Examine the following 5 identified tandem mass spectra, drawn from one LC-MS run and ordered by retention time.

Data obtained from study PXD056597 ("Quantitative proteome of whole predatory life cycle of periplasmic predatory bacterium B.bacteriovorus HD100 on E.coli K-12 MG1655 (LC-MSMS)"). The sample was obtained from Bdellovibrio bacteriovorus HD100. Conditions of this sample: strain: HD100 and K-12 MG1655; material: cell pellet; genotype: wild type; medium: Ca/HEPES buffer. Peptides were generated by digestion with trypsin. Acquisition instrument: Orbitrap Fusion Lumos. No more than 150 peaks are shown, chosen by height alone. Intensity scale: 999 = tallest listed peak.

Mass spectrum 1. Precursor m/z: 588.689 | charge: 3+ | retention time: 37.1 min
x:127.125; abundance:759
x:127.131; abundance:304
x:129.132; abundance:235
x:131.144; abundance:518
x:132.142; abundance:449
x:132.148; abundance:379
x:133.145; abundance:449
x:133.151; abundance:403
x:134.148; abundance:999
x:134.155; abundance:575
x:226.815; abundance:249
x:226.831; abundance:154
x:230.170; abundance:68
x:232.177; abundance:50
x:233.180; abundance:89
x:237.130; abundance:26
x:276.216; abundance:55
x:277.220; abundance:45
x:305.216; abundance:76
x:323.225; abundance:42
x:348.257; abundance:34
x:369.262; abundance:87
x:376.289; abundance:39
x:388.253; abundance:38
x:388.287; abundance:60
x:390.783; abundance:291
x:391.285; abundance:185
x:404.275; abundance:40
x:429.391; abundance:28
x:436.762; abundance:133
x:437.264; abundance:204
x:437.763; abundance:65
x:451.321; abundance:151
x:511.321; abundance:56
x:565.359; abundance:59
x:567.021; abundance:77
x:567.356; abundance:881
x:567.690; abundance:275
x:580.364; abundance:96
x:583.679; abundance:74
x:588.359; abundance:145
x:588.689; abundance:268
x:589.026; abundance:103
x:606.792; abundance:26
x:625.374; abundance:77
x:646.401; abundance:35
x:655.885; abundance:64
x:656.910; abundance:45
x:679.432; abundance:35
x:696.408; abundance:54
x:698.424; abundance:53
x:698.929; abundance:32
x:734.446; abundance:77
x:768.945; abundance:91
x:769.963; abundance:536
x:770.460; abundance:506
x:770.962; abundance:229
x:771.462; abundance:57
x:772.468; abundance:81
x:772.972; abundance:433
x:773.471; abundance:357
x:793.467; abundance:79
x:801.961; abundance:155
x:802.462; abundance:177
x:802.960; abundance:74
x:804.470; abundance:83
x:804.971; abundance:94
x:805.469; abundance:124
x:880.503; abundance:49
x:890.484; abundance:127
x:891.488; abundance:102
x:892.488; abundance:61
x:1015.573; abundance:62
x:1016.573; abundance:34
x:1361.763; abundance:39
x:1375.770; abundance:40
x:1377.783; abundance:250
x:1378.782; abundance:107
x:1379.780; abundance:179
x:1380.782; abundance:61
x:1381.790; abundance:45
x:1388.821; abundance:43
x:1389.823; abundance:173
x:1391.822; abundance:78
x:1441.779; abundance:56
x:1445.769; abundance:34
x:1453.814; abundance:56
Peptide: (+304.21)-M(+15.99)K(+304.21)SNVEK(+304.21)
Chance of being right: 90%
Bonds covered: 6 of 6
Marked peaks: 127.125 (tag reporter); 127.131 (tag reporter); 129.132 (tag reporter); 131.144 (tag reporter); 132.142 (tag reporter); 132.148 (tag reporter); 133.145 (tag reporter); 133.151 (tag reporter); 134.148 (tag reporter); 134.155 (tag reporter); 305.216 (tag ion); 451.321 (y_1); 567.356 (precursor-CH4SO³⁺); 567.690 (precursor-CH4SO³⁺ M+1); 580.364 (y_2); 588.689 (precursor³⁺); 589.026 (precursor³⁺ M+1); 656.910 (y_6²⁺); 679.432 (y_3); 793.467 (y_4); 880.503 (y_5)

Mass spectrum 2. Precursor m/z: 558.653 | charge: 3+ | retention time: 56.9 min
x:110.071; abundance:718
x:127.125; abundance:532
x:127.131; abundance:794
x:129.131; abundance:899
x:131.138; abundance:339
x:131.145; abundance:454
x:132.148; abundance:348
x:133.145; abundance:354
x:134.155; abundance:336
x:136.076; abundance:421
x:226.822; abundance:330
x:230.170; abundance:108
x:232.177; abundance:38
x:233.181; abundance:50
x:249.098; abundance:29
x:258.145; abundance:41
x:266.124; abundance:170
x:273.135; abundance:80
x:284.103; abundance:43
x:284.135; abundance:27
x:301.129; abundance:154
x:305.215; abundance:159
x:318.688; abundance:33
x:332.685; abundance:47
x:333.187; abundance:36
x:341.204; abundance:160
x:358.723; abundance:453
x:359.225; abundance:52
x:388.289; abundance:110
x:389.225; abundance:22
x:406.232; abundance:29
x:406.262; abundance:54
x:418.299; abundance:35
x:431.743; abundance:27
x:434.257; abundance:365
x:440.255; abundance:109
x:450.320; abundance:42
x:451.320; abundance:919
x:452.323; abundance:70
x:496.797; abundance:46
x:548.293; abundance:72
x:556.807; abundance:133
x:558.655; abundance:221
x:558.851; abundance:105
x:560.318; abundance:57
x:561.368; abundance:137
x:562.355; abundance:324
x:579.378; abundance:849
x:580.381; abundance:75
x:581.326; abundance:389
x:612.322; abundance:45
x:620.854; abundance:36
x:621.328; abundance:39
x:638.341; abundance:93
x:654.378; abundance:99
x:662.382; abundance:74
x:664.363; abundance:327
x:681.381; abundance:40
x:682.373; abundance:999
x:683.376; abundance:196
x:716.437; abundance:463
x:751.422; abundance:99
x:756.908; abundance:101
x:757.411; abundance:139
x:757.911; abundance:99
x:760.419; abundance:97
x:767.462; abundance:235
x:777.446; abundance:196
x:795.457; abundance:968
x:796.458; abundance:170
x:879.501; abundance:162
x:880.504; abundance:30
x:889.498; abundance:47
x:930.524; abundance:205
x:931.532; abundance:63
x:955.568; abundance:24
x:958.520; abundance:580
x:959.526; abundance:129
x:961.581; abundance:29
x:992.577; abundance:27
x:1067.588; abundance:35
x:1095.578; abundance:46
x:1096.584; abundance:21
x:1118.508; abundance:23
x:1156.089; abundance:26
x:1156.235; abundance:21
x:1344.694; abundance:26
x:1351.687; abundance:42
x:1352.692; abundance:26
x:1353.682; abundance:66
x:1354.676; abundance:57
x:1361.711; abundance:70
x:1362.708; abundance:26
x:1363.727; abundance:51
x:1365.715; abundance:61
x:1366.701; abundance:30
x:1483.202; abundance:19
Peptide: (+304.21)-EFTLYHQK(+304.21)
Chance of being right: 99%
Bonds covered: 7 of 7
Marked peaks: 110.071 (imm H); 127.125 (tag reporter); 127.131 (tag reporter); 129.131 (tag reporter); 131.138 (tag reporter); 131.145 (tag reporter); 132.148 (tag reporter); 133.145 (tag reporter); 134.155 (tag reporter); 136.076 (imm Y); 266.124 (HQ internal); 273.135 (YH-CO internal); 301.129 (YH internal); 305.215 (tag ion); 358.723 (y_3²⁺); 359.225 (y_3²⁺ M+1); 406.262 (a_1); 431.743 (y_4-NH3²⁺); 434.257 (b_1); 440.255 (y_4²⁺); 451.320 (y_1); 452.323 (y_1 M+1); 496.797 (y_5²⁺); 548.293 (b_6²⁺); 558.655 (precursor³⁺); 561.368 (y_2-H2O); 562.355 (y_2-NH3); 579.378 (y_2); 580.381 (y_2 M+1); 581.326 (b_2); 612.322 (b_7²⁺); 620.854 (y_7²⁺); 654.378 (a_3); 664.363 (b_3-H2O); 682.373 (b_3); 683.376 (b_3 M+1); 716.437 (y_3); 767.462 (a_4); 777.446 (b_4-H2O); 795.457 (b_4); 796.458 (b_4 M+1); 879.501 (y_4); 880.504 (y_4 M+1); 930.524 (a_5); 931.532 (a_5 M+1); 958.520 (b_5); 959.526 (b_5 M+1); 992.577 (y_5); 1067.588 (a_6); 1095.578 (b_6); 1096.584 (b_6 M+1)

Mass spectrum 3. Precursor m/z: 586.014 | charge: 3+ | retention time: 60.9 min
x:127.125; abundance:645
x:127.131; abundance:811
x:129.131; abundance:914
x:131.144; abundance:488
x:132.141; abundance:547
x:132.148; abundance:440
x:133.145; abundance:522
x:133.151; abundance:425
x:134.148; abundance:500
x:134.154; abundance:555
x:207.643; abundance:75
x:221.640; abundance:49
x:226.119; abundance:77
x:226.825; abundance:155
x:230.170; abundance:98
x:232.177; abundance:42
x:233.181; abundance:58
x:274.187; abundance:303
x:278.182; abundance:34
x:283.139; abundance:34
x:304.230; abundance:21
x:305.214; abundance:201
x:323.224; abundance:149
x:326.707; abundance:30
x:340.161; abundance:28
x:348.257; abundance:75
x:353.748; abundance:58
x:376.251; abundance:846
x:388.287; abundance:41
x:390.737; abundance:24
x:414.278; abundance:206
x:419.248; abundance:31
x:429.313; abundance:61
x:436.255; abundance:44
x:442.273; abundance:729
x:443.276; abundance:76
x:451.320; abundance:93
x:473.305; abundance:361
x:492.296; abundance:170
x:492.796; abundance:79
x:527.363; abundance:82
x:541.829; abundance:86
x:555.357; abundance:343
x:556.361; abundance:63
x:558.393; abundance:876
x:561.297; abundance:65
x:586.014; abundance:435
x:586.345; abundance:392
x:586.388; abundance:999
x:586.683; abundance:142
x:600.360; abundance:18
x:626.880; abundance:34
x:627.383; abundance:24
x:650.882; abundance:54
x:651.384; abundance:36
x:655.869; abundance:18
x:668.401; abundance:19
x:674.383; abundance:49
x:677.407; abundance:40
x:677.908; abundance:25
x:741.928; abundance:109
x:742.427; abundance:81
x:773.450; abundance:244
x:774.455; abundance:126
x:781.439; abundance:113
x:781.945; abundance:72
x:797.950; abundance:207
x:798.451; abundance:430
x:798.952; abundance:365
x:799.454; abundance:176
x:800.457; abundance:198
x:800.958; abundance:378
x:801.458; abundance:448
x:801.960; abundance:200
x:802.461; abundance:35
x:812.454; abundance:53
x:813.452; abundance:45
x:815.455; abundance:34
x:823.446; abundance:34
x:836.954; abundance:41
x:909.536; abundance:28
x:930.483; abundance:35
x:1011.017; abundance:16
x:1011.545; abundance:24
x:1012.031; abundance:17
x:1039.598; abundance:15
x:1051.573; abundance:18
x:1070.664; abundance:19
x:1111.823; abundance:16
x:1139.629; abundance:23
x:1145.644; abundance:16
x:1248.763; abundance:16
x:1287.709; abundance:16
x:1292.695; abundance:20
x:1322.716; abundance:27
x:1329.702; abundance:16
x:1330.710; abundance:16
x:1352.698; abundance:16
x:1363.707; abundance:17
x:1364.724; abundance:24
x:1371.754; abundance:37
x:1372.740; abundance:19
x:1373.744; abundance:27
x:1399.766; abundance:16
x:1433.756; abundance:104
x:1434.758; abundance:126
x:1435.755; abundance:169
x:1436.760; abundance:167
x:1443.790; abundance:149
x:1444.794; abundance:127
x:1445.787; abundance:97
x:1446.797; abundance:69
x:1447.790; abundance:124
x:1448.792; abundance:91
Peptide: (+304.21)-MK(+304.21)DVLGTEVR
Chance of being right: 90%
Bonds covered: 7 of 9
Marked peaks: 127.125 (tag reporter); 127.131 (tag reporter); 129.131 (tag reporter); 131.144 (tag reporter); 132.141 (tag reporter); 132.148 (tag reporter); 133.145 (tag reporter); 133.151 (tag reporter); 134.148 (tag reporter); 134.154 (tag reporter); 274.187 (y_2); 305.214 (tag ion); 436.255 (b_1); 492.296 (b_3²⁺); 492.796 (b_3²⁺ M+1); 541.829 (b_4²⁺); 561.297 (y_5); 586.014 (precursor³⁺); 586.345 (precursor³⁺ M+1); 586.683 (precursor³⁺ M+2); 626.880 (b_6²⁺); 627.383 (b_6²⁺ M+1); 668.401 (b_7-H2O²⁺); 674.383 (y_6); 677.407 (b_7²⁺); 677.908 (b_7²⁺ M+1); 741.928 (b_8²⁺); 742.427 (b_8²⁺ M+1); 773.450 (y_7); 774.455 (y_7 M+1)

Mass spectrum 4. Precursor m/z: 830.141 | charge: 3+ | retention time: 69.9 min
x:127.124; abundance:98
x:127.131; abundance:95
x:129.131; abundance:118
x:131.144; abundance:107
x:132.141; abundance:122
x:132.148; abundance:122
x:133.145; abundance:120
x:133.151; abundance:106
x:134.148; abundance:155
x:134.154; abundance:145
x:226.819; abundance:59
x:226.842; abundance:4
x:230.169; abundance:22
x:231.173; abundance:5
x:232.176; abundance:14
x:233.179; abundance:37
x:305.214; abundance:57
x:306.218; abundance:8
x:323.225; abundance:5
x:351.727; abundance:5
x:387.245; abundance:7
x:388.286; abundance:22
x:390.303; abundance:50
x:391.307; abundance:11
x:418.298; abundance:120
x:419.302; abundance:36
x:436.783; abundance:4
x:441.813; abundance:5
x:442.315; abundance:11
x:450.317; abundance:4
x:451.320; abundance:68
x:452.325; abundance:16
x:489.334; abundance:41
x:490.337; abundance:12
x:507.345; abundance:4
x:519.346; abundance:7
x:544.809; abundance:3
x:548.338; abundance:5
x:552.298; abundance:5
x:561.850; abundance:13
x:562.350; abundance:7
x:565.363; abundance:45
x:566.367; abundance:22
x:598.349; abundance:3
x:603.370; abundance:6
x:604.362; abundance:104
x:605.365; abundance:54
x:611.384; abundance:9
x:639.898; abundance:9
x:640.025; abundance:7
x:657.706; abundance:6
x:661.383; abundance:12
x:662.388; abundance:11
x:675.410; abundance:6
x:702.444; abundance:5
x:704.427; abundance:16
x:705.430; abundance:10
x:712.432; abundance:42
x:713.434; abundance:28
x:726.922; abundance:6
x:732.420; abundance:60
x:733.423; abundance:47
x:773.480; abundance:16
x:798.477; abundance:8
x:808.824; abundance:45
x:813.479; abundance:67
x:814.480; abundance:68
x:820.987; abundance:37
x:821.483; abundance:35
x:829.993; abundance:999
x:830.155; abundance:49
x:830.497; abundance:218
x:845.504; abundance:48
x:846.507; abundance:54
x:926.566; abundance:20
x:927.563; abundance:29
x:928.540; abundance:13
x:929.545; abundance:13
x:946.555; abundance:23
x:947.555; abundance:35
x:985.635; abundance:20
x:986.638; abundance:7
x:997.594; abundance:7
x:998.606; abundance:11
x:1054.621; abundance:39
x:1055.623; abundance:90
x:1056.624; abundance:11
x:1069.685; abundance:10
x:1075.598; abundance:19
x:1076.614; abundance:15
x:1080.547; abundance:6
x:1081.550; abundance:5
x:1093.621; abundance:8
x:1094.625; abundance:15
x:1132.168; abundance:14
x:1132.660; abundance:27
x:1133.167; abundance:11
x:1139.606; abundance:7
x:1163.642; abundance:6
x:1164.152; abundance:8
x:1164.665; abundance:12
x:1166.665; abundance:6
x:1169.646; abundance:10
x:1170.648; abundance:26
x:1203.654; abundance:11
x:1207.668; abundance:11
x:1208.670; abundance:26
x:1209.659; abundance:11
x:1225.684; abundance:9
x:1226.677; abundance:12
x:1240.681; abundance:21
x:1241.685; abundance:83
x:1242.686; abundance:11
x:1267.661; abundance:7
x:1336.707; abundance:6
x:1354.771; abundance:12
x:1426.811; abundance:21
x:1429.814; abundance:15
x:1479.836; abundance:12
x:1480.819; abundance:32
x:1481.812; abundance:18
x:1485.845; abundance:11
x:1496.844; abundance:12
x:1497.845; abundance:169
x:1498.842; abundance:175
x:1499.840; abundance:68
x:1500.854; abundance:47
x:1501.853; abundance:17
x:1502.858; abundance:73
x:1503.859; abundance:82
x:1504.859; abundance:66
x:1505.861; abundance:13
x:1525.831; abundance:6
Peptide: (+304.21)-LAGGVAVIHVGAPSEVEM(+15.99)K(+304.21)
Chance of being right: 99%
Bonds covered: 12 of 18
Marked peaks: 127.124 (tag reporter); 127.131 (tag reporter); 129.131 (tag reporter); 131.144 (tag reporter); 132.141 (tag reporter); 132.148 (tag reporter); 133.145 (tag reporter); 133.151 (tag reporter); 134.148 (tag reporter); 134.154 (tag reporter); 305.214 (tag ion); 306.218 (tag ion M+1); 390.303 (a_1); 391.307 (a_1 M+1); 418.298 (b_1); 419.302 (b_1 M+1); 451.320 (y_1); 452.325 (y_1 M+1); 489.334 (b_2); 490.337 (b_2 M+1); 561.850 (b_9²⁺); 562.350 (b_9²⁺ M+1); 598.349 (y_2); 603.370 (b_4); 611.384 (b_10²⁺); 639.898 (b_11²⁺); 675.410 (b_12²⁺); 702.444 (b_5); 773.480 (b_6); 985.635 (b_8); 986.638 (b_8 M+1); 1075.598 (y_7-CH4SO); 1139.606 (y_7); 1203.654 (y_9-CH4SO); 1267.661 (y_9)

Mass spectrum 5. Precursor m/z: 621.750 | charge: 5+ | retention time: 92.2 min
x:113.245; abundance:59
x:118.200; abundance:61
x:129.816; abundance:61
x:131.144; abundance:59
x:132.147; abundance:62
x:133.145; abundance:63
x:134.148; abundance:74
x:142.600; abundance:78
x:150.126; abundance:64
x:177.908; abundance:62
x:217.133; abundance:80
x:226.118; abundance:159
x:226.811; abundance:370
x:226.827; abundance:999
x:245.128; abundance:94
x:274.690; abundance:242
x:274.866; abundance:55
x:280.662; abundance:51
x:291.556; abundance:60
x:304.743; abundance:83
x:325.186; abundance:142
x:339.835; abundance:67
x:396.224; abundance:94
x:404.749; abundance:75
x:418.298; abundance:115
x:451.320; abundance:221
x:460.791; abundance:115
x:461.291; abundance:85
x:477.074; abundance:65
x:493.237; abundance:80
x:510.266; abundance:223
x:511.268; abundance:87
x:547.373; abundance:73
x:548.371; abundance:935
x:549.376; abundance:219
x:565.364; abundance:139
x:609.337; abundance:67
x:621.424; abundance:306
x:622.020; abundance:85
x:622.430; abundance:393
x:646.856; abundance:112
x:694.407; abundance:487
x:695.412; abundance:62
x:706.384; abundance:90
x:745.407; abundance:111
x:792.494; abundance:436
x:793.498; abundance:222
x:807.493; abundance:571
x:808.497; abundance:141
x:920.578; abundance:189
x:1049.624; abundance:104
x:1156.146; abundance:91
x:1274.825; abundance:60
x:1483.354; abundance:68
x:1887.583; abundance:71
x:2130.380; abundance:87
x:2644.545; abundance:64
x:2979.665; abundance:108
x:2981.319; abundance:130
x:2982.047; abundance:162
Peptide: (+304.21)-IFEIIENESEVPQVANPVPFPK(+304.21)
Chance of being right: 90%
Bonds covered: 9 of 21
Marked peaks: 131.144 (tag reporter); 132.147 (tag reporter); 133.145 (tag reporter); 134.148 (tag reporter); 217.133 (PF-CO internal); 226.118 (PQ internal); 245.128 (PF internal); 274.690 (y_2²⁺); 325.186 (VPQ internal); 396.224 (PQVA internal); 418.298 (b_1); 451.320 (y_1); 510.266 (PQVAN internal); 511.268 (PQVAN internal M+1); 548.371 (y_2); 549.376 (y_2 M+1); 565.364 (b_2); 694.407 (b_3); 695.412 (b_3 M+1); 792.494 (y_4); 793.498 (y_4 M+1); 807.493 (b_4); 808.497 (b_4 M+1); 920.578 (b_5); 1049.624 (b_6)